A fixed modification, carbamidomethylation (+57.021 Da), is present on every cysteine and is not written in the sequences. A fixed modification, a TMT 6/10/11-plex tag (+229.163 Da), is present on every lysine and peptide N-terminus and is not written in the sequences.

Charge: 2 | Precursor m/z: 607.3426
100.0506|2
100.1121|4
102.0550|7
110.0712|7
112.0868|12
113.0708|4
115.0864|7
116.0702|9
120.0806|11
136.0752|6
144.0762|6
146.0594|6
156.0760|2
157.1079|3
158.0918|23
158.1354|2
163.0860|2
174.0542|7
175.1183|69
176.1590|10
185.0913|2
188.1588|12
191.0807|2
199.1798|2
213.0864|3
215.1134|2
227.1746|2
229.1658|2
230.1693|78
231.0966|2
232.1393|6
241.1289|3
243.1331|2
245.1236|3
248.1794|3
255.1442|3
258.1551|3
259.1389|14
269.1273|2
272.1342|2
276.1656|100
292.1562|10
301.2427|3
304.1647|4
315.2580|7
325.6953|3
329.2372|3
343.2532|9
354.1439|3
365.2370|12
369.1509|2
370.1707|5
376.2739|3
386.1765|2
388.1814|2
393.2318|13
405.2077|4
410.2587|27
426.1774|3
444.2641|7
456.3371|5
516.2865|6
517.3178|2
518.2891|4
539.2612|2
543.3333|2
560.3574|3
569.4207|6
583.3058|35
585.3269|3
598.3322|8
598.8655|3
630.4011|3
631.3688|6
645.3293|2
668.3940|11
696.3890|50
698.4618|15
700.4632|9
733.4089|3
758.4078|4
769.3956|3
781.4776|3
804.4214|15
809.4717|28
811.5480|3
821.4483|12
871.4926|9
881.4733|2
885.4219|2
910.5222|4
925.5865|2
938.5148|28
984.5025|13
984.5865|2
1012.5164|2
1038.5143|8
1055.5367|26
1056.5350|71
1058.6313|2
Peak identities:
- 102.0550: imm E
- 112.0868: imm R-NH3
- 136.0752: imm Y
- 157.1079: y1-H2O
- 158.0918: y1-NH3
- 175.1183: y1
- 199.1798: internal LI-CO
- 213.0864: internal ET-H2O
- 227.1746: internal LI
- 230.1693: intact tag
- 231.0966: internal ET
- 243.1331: internal IE
- 258.1551: y2-H2O
- 259.1389: y2-NH3
- 276.1656: y2
- 304.1647: internal W[Trp->Kynurenin]L
- 365.2370: a1
- 388.1814: y3-NH3
- 393.2318: b1
- 405.2077: y3
- 518.2891: y4
- 583.3058: b2
- 598.3322: p-H2O++
- 631.3688: y5
- 668.3940: a3
- 696.3890: b3
- 781.4776: a4
- 804.4214: y6-NH3
- 809.4717: b4
- 821.4483: y6
- 910.5222: a5
- 938.5148: b5
Assignment: YW[Trp->Kynurenin]LIETR
P(correct): 90%
Next best: -
Elemental formula: C54[13C]4H89N12[15N]O15 | Calculated monoisotopic mass: 1212.6706 Da | Error: +0.1 ppm | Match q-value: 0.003 | Observed mass: 1212.671 Da | Order taken from the database: none

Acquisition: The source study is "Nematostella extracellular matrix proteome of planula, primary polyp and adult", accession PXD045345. The specimen is from Nematostella vectensis. Enzymatic digestion was performed using trypsin. The data come from Q Exactive.